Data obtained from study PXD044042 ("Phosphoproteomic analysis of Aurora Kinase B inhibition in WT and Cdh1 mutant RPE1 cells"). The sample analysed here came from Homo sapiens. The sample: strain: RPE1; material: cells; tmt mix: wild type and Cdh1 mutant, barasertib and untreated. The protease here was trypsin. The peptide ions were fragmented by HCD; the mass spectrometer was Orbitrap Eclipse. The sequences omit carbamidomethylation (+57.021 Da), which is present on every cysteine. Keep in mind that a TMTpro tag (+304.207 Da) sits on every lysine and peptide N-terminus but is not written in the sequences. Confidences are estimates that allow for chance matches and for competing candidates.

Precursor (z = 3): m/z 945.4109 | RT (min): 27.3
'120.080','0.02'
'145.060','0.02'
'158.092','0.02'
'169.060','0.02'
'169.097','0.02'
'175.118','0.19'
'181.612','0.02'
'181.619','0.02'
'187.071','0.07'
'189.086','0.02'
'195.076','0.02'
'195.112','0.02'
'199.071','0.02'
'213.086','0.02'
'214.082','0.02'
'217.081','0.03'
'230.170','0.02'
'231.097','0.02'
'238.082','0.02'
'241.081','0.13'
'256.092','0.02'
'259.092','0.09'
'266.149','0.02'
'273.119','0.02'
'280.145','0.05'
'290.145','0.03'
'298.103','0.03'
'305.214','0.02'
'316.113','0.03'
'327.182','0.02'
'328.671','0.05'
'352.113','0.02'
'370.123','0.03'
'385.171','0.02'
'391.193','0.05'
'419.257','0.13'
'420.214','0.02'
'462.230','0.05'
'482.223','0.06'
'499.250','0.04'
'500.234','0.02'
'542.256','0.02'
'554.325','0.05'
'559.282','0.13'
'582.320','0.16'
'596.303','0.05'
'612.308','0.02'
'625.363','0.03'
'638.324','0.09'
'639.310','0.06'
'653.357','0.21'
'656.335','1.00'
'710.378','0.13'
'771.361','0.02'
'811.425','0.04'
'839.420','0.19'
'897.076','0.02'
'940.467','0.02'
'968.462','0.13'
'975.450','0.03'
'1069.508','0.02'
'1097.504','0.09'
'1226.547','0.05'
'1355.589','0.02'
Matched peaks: 175.118 y1, 290.145 y2, 391.193 y3, 462.230 y4, 559.282 y5, 280.145 y5(2+), 656.335 y6, 328.671 y6(2+), 771.361 y7, 975.450 y9, 419.257 b1, 582.320 b2, 653.357 b3, 710.378 b4, 839.420 b5, 968.462 b6, 1097.504 b7, 1226.547 b8, 1355.589 b9, 158.092 y1-NH3, 273.119 y2-NH3, 542.256 y5-NH3, 638.324 y6-H2O, 639.310 y6-NH3, 554.325 a2, 625.363 a3, 811.425 a5, 940.467 a6, 1069.508 a7, 145.060 int(GS), 169.060 int(GE-H2O), 169.097 int(PA), 187.071 int(GE), 189.086 int(SE-CO), 195.112 int(PP), 199.071 int(SE-H2O), 213.086 int(DP), 217.081 int(SE), 231.097 int(EE-CO), 241.081 int(EE-H2O), 259.092 int(EE), 266.149 int(PPA), 298.103 int(GEE-H2O), 316.113 int(GEE), 385.171 int(PATD), 482.223 int(PPATD), 120.080 F immonium, 305.214 whole tag
Call: NYAGEEEEEGSGSSEGFDPPATDR
Estimated confidence: 99%
Alternatives: none found
Chemical formula: C111[13C]7H173N29[15N]2O50
Calculated monoisotopic mass: 2833.2123 Da
Protein: Y-box-binding protein 3 (YBX3, P16989)
Protein positions: 191-214
Taxon: Homo sapiens
Order not shown by the fragments: G10-E15, G16-F17